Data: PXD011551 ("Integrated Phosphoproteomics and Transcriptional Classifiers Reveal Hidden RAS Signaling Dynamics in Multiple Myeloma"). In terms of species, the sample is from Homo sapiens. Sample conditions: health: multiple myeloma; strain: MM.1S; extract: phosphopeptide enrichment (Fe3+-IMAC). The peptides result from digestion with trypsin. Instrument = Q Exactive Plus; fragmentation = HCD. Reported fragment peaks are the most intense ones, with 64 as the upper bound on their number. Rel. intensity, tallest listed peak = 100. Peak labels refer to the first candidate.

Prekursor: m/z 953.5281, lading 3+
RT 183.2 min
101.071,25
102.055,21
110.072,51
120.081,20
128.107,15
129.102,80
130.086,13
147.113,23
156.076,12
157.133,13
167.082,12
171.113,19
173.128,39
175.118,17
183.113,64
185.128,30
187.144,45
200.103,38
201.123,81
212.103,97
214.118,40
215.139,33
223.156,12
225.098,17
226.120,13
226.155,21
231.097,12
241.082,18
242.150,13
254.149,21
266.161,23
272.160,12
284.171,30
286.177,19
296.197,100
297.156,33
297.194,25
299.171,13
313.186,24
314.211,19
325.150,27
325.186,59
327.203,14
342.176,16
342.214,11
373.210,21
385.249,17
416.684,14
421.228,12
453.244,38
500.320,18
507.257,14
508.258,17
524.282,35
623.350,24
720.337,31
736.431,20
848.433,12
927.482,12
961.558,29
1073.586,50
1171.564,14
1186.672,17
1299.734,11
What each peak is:
  147.113 y_1+
  284.171 y_2+
  421.228 y_3+
  508.258 y_4+
  1171.564 y_9+
  201.123 b_2+
  314.211 b_3+
  385.249 b_4+
  129.102 y_1-H2O+
  130.086 y_1-NH3+
  266.161 y_2-H2O+
  720.337 y_6-H3PO4+
  848.433 y_7-H3PO4+
  1073.586 y_9-H3PO4+
  1186.672 y_10-H3PO4+
  1299.734 y_11-H3PO4+
  961.558 y_17-H3PO4++
  183.113 b_2-H2O+
  296.197 b_3-H2O+
  173.128 a_2+
  214.118 GGV internal
  286.177 TIA internal
  299.171 QAV internal
  313.186 IAQ internal
  325.186 LPN internal
  327.203 GGVL internal
  342.176 QGGV internal
  453.244 PNIQ internal
  524.282 PNIQA internal
  623.350 PNIQAV internal
  101.071 imm Q
  102.055 imm E
  110.072 imm H
Candidate sequences:
1. VTIAQGGVLPNIQAVLLPKKT(ph)ESHHK	good, 90%
2. VTIAQGGVLPNIQAVLLPKKTES(ph)HHK	speculative, 10%
The peaks do not settle the modification site.
Modifications: phosphorylation on T21; Mass error: +1.6 ppm; Matched intensity: 61%; Cleavages seen: 8 of 25; Measured neutral mass: 2857.562 Da